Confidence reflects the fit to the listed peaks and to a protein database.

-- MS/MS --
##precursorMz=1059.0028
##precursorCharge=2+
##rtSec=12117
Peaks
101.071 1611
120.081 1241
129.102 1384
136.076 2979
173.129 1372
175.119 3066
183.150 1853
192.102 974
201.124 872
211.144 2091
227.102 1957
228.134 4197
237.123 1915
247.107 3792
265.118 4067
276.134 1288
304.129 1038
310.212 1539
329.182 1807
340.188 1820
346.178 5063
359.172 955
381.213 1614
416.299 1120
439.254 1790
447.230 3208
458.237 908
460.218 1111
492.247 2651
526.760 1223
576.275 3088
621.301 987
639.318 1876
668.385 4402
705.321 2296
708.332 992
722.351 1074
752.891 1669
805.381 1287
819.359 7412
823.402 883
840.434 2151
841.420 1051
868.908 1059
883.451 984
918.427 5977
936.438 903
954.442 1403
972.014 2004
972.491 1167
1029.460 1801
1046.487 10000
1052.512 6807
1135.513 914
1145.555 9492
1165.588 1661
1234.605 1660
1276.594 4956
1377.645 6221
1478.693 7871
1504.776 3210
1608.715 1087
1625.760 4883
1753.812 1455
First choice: YTVQFTTMVQVNEETGNR
ID confidence: very high
Elemental formula: C90H141N25O32S | Matched intensity: 65% | Protein match: E3 ubiquitin-protein ligase HUWE1 (HUWE1, Q7Z6Z7) | Order not shown by the fragments: Y1-T2, T15-N17
Interpreted peaks: Imm-Q 101.071, Imm-F 120.081, Imm-Y 136.076, int(TV-CO) 173.129, y1 175.119, int(TV) 201.124, int(VQ) 228.134, a2 237.123, b2-H2O 247.107, b2 265.118, int(QF) 276.134, int(TVQ) 329.182, y4 447.230, b4 492.247, y5 576.275, b5-H2O 621.301, b5 639.318, y6 705.321, b6-H2O 722.351, y7 819.359, b7-H2O 823.402, b7 841.420, y15-NH3++ 868.908, y8 918.427, b8-H2O 954.442, y9-NH3 1029.460, y9 1046.487, y10 1145.555, y11 1276.594, y12 1377.645, y13 1478.693, y14 1625.760, y15 1753.812

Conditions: The material is from Homo sapiens. Experimental condition: strain: MCF7; material: cell line. Protein digestion was performed with trypsin. The data were collected using HCD fragmentation.